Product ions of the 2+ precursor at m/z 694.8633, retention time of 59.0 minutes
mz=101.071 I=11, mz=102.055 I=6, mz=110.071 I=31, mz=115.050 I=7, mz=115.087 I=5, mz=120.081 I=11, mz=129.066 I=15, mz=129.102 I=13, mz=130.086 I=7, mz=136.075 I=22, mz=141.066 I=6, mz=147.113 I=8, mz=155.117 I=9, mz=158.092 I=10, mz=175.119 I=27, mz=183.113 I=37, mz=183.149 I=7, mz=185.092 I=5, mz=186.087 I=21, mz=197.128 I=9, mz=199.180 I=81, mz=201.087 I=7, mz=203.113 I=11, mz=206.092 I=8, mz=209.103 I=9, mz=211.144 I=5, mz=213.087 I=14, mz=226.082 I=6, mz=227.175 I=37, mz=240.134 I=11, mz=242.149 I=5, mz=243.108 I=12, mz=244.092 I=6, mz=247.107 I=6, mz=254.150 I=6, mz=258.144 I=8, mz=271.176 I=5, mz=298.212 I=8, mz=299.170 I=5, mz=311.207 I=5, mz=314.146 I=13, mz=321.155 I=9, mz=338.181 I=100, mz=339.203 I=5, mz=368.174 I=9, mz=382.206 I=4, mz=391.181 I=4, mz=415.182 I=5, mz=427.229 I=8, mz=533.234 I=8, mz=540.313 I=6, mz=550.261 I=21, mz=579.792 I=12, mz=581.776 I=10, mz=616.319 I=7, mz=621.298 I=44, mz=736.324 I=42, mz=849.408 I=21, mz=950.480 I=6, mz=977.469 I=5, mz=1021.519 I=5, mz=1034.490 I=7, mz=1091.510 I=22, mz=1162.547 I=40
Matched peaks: Imm-Q at 101.07; internal GG at 115.05; internal AG at 129.07; Imm-Y at 136.08; y1-NH3 at 158.09; y1 at 175.12; internal PD-CO at 185.09; internal GQ at 186.09; a2 at 199.18; internal PD at 213.09; b2 at 227.18; internal QI at 242.15; internal GGQ at 243.11; b3 at 298.21; internal GQI at 299.17; internal AGGQ at 314.15; y2-NH3 at 321.16; y2 at 338.18; y4-NH3 at 533.23; b6 at 540.31; y4 at 550.26; y11 2+ at 581.78; y5 at 621.30; y6 at 736.32; y7 at 849.41; y8 at 977.47; y9 at 1034.49; y10 at 1091.51; y11 at 1162.55
Possible sequences: {"LIAGGQIDAPDYR": "99%"}
Cleavages seen: 10 of 12; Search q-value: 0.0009; Source protein: Bm7560 (Bm7560, A0A0K0JSW5); Species: Brugia malayi; Neutral mass: 1387.712 Da; Specificity: one end was not made by the enzyme; Order taken from the database: P10-D11

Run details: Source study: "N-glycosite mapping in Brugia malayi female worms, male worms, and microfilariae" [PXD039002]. The sample was prepared from Brugia malayi. Recorded for this sample: material: microfilariae; time: microfilariae; treatment: PNGase F deglycosylation in 18O water; extract: total tryptic peptides (no enrichment). Enzyme: trypsin. How were the spectra acquired? On Q Exactive, using HCD.